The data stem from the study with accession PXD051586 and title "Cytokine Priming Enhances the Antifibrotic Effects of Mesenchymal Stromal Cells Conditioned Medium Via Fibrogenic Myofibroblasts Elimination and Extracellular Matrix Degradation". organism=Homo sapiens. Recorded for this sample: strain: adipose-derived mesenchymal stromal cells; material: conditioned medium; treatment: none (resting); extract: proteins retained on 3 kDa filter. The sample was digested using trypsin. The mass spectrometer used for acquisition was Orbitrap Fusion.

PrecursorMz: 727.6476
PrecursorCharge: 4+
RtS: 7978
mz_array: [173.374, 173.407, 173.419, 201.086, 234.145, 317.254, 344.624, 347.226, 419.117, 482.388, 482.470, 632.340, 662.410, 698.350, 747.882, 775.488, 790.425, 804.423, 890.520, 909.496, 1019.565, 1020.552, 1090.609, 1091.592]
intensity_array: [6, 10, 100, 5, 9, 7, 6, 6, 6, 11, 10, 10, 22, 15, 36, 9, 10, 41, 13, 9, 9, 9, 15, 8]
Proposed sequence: FAQK[+58.0055]VPTAHLEDVLPLAEDITTILSK
Est. probability: 35%
Other candidates: n/a
Measured neutral mass: 2906.561 Da
Explained peaks: [(804.423, "b14^2"), (747.882, "b13^2"), (662.410, "y6"), (698.350, "b12^2"), (1090.609, "y10"), (890.520, "y8"), (632.340, "b5"), (234.145, "y2"), (909.496, "b16^2"), (775.488, "y7"), (1019.565, "y9"), (347.226, "y3"), (201.086, "AE internal")]